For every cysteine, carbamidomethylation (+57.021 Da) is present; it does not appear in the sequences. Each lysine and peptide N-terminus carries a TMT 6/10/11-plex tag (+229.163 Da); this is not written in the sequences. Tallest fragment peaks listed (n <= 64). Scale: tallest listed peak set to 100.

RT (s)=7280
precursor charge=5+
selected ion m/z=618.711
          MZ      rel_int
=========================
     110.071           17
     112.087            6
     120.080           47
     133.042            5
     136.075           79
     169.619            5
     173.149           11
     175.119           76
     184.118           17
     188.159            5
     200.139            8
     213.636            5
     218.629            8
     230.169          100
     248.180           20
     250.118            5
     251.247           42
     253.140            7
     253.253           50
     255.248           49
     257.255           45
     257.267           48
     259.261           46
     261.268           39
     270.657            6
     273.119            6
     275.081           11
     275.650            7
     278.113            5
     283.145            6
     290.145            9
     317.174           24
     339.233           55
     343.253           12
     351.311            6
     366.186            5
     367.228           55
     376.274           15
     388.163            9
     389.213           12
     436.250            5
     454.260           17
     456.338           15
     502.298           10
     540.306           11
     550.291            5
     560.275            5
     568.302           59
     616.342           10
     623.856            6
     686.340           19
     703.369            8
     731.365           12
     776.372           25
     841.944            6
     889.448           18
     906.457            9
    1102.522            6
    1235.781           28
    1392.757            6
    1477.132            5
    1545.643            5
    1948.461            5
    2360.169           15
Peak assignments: 175.119 is y1 +R, 290.145 is y2 +D, 389.213 is y3 +V, 502.298 is y4 +L, 616.342 is y5 +N, 776.372 is y6 +C, 889.448 is y7 +I, 623.856 is y8 2+ +K, 841.944 is y11 2+ +YSW, 906.457 is y12 2+ +E, 367.228 is b1 +H, 184.118 is b1 2+, 454.260 is b2 +S, 568.302 is b3 +N, 731.365 is b4 +Y, 366.186 is b4 2+, 273.119 is y2-NH3, 436.250 is b2-H2O, 218.629 is b2-H2O 2+, 550.291 is b3-H2O, 275.650 is b3-H2O 2+, 339.233 is a1, 540.306 is a3, 703.369 is a4, 250.118 is internal NY-CO, 275.081 is internal CN, 278.113 is internal NY, 388.163 is internal ICN, 110.071 is imm. H, 112.087 is imm. R-NH3, 120.080 is imm. F, 133.042 is imm. C(cam), 136.075 is imm. Y, 230.169 is intact tag
Possible sequences:
1. HSNYFEDREYSWKICNLVDR [0.99]
Measured neutral mass: 3088.519 Da
Residues whose order the peaks leave open: F5-R8, Y10-W12

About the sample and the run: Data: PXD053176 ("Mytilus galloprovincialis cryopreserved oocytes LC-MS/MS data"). The specimen is from Mytilus galloprovincialis. Experimental condition: material: oocytes; multiplexed conditions: seawater control, DMSO 1.5 M, ethylene glycol 1.5 M, each cryoprotectant with flash freezing or monitored slow freezing; fraction: 5. Digestion of the proteins employed trypsin. What were the spectra measured on? LTQ Orbitrap Elite.